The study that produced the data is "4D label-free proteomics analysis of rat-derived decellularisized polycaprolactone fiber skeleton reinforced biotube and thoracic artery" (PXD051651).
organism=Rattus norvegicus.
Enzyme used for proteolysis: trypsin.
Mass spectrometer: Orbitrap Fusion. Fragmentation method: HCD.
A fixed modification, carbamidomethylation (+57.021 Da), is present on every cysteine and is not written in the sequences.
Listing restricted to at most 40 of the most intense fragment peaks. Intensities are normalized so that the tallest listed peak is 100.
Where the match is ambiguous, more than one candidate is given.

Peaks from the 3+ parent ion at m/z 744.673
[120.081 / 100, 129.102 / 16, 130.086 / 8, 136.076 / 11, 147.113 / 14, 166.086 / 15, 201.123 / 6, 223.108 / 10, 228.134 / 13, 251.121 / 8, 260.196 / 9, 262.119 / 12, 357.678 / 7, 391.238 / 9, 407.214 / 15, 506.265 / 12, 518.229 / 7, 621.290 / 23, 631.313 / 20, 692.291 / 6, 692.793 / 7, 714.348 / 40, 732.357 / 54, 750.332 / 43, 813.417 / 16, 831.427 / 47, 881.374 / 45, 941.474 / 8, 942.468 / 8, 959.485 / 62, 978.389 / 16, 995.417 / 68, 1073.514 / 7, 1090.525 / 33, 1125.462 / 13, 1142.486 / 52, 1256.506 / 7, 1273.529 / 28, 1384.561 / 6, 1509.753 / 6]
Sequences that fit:
  KMEELTVQMFNMEDDMLK: near certain
Molecular formula: C94H154N22O32S4
Calculated mass: 2230.9982 Da
Backbone bonds with an ion: 14 of 17
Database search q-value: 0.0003
Neutral mass: 2230.997 Da
Order not fixed by the main ion series: K1-E4
Fragment assignments:
147.11 y1
260.20 y2
391.24 y3
506.27 y4
621.29 y5
750.33 y6
881.37 y7
995.42 y8
1142.49 y9
1273.53 y10
518.23 b4
631.31 b5
732.36 b6
831.43 b7
959.49 b8
1090.53 b9
129.10 y1-18
130.09 y1-17
978.39 y8-17
1125.46 y9-17
1256.51 y10-17
1384.56 y11-17
692.29 y11-18(2+)
714.35 b6-18
357.68 b6-18(2+)
813.42 b7-18
407.21 b7-18(2+)
941.47 b8-18
942.47 b8-17
201.12 int(TV)
228.13 int(VQ)
262.12 int(FN)
120.08 immonium F
692.79 y11-18(2+) isotope